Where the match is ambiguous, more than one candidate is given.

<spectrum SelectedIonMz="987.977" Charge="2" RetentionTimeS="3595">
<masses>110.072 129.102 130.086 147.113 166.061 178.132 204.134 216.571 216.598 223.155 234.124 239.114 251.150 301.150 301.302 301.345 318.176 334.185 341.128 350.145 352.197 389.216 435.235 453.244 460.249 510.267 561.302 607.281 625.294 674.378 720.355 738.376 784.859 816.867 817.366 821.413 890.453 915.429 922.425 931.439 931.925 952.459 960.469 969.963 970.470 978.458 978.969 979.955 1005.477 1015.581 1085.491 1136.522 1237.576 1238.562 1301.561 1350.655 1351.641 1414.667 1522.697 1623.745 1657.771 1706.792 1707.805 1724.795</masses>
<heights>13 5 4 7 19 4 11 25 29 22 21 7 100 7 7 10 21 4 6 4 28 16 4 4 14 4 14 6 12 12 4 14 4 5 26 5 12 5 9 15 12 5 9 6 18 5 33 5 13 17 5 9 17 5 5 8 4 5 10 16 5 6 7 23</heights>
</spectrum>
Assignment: LHTTGDLTMDTDLTAANGK, 99%
Modifications: none | Monoisotopic mass: 1973.9364 Da | Source protein: Heat shock 70 kDa protein 12A (Hspa12a, Q8K0U4) | Residues: 143-161 | Organism: Mus musculus | Stretches of unproven order: T11-D12
Fragment ions: [(147.11, "y1 +K"), (204.13, "y2 +G"), (318.18, "y3 +N"), (389.22, "y4 +A"), (460.25, "y5 +A"), (561.30, "y6 +T"), (674.38, "y7 +L"), (890.45, "y9 +TD"), (1005.48, "y10 +D"), (1136.52, "y11 +M"), (1237.58, "y12 +T"), (1350.66, "y13 +L"), (1522.70, "y15 +GD"), (1623.75, "y16 +T"), (1724.80, "y17 +T"), (931.44, "y18 2+ +H"), (251.15, "b2 +LH"), (352.20, "b3 +T"), (453.24, "b4 +T"), (510.27, "b5 +G"), (625.29, "b6 +D"), (738.38, "b7 +L"), (970.47, "b9 +TM"), (1085.49, "b10 +D"), (1301.56, "b12 +TD"), (1414.67, "b13 +L"), (1657.77, "b16 +TAA"), (129.10, "y1-H2O"), (130.09, "y1-NH3"), (301.15, "y3-NH3"), (1706.79, "y17-H2O"), (922.43, "y18-H2O 2+"), (334.19, "b3-H2O"), (435.24, "b4-H2O"), (607.28, "b6-H2O"), (720.36, "b7-H2O"), (821.41, "b8-H2O"), (952.46, "b9-H2O"), (784.86, "b15-H2O 2+"), (223.16, "a2"), (978.97, "precursor-H2O 2+"), (239.11, "HT internal"), (110.07, "H immonium"), (1707.81, "y17-H2O isotope")]

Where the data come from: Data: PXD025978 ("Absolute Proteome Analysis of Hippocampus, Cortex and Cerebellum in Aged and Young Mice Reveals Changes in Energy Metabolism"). In terms of species, the sample is from Mus musculus. Recorded for this sample: strain: C57BL/10J; extract: SDS lysate, MED FASP LysC and trypsin digest. Protease: trypsin. Data were collected with HCD fragmentation on Q Exactive HF.